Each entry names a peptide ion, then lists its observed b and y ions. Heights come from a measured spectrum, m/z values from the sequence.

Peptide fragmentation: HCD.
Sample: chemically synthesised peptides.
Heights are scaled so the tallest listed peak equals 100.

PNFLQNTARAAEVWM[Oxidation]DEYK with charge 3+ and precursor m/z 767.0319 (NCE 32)
[147.113,18](y_1) [212.103,100](b_2)
[310.176,37](y_2) [359.171,52](b_3)
[439.219,13](y_3) [472.255,9](b_4)
[521.775,2](b_9++) [554.246,7](y_4)
[557.294,3](b_10++) [592.812,2](b_11++)
[600.314,2](b_5) [657.333,14](b_12++)
[701.281,8](y_5) [706.868,8](b_13++)
[714.357,3](b_6) [793.369,8](y_13++)
[850.391,23](y_14++) [873.425,2](b_15++)
[887.360,15](y_6) [914.420,48](y_15++)
[930.939,6](b_16++) [970.962,51](y_16++)
[986.429,7](y_7) [1044.496,64](y_17++)
[1101.518,57](y_18++) [1313.660,6](b_12)
[1412.728,4](b_13)

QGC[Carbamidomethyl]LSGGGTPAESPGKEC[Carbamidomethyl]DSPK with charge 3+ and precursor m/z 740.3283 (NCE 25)
[186.087,7](b_2) [244.166,6](y_2)
[331.198,18](y_3) [346.118,20](b_3)
[459.202,6](b_4) [509.237,12](y_9++)
[546.234,5](b_5) [552.753,13](y_10++)
[701.319,35](y_13++) [751.843,4](y_14++)
[780.354,7](y_15++) [808.865,22](y_16++)
[837.375,87](y_17++) [880.891,100](y_18++)
[937.433,28](y_19++) [944.894,4](b_19++)
[986.436,4](b_11) [1017.449,20](y_20++)
[1017.467,20](y_9) [1045.959,7](y_21++)
[1104.499,6](y_10) [1401.631,3](y_13)

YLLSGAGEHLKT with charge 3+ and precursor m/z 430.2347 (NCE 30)
[120.066,30](y_1) [248.160,30](y_2)
[249.655,2](y_4++) [277.155,69](b_2)
[342.687,9](y_6++) [361.245,11](y_3)
[378.206,16](y_7++) [390.239,2](b_3)
[406.717,31](y_8++) [450.233,67](y_9++)
[498.303,20](y_4) [506.775,25](y_10++)
[563.317,3](y_11++) [627.346,4](y_5)
[662.351,59](b_7) [684.367,35](y_6)
[755.405,18](y_7) [812.426,71](y_8)
[899.458,100](y_9) [1012.542,4](y_10)

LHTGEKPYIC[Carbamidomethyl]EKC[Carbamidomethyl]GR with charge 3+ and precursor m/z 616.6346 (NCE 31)
[175.119,2](y_1) [232.140,2](y_2)
[251.150,86](b_2) [260.637,1](y_4++)
[352.198,11](b_3) [392.171,7](y_3)
[405.173,5](y_6++) [409.219,1](b_4)
[461.715,5](y_7++) [463.740,3](b_8++)
[520.266,10](y_4) [538.262,4](b_5)
[543.247,1](y_8++) [591.773,19](y_9++)
[649.309,9](y_5) [655.821,16](y_10++)
[666.357,2](b_6) [720.342,3](y_11++)
[748.853,30](y_12++) [799.377,100](y_13++)
[809.339,27](y_6) [867.906,3](y_14++)
[922.423,10](y_7) [926.473,2](b_8)
[1039.557,1](b_9) [1085.487,5](y_8)
[1182.539,36](y_9)